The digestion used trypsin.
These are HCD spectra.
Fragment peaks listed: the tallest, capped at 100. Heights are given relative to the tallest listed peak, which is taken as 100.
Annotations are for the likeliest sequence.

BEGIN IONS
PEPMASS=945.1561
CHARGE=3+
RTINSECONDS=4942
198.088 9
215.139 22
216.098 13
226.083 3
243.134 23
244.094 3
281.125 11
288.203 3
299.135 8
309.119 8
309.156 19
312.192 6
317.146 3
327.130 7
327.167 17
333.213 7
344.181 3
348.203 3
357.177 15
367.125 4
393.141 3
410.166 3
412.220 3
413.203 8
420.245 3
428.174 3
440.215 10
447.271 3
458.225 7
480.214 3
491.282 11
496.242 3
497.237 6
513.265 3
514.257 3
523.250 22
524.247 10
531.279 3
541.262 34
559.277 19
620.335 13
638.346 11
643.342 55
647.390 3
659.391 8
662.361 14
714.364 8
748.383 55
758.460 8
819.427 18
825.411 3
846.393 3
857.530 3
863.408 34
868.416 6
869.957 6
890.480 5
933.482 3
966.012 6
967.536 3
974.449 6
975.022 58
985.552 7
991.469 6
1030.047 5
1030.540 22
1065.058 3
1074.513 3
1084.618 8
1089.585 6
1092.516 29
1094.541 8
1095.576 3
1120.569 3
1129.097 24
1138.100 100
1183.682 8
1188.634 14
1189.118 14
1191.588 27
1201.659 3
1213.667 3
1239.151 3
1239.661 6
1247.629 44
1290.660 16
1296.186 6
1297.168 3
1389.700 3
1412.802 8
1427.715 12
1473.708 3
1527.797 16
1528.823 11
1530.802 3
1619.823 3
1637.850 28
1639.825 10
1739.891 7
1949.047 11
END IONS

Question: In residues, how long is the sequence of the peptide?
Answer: A total of 27 residues.

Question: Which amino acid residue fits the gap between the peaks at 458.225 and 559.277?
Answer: For a gap of 101.052, the match is threonine (T), with residue mass 101.048.

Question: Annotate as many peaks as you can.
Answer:
y3 +SVK	333.213
y4 +S	420.245
y5 +A	491.282
y6 +E	620.335
y8 +GA	748.383
y9 +N[Deamidated]	863.408
y10 +Q	991.469
y10 2+	496.242
y11 +T	1092.516
y12 +V	1191.588
y13 +V	1290.660
y14 +H	1427.715
y14 2+	714.364
y16 +PL	1637.850
y16 2+	819.427
y17 2+ +T	869.957
y19 +PL	1949.047
y19 2+	975.022
y21 2+ +TQ	1089.585
y22 2+ +P	1138.100
y23 2+ +T	1188.634
y24 2+ +T	1239.151
y25 2+ +N	1296.186
b2 +LE	243.134
b3 +N	357.177
b4 +T	458.225
b5 +T	559.277
b10	1095.576
y9-NH3	846.393
y10-NH3	974.449
y11-H2O	1074.513
y16-H2O	1619.823
y19-H2O 2+	966.012
y20-H2O 2+	1030.047
y20-NH3 2+	1030.540
y22-H2O 2+	1129.097
b4-H2O	440.215
b5-H2O	541.262
b8-NH3	868.416
a2	215.139
a5	531.279
int NT-H2O	198.088
int NT	216.098
int EN-H2O	226.083
int EN	244.094
int NTT-H2O	299.135
int PTQ-H2O	309.156
int PLT	312.192
int NTT	317.146
int PTQ	327.167
int PLH	348.203
int PLHV	447.271
int PLHVVT	647.390
int PLTPLH	659.391
y24 2+ isotope	1239.661

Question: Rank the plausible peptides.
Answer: LENTTPTQPLTPLHVVTQN[Deamidated]GAEASSVK
Match probability: 99%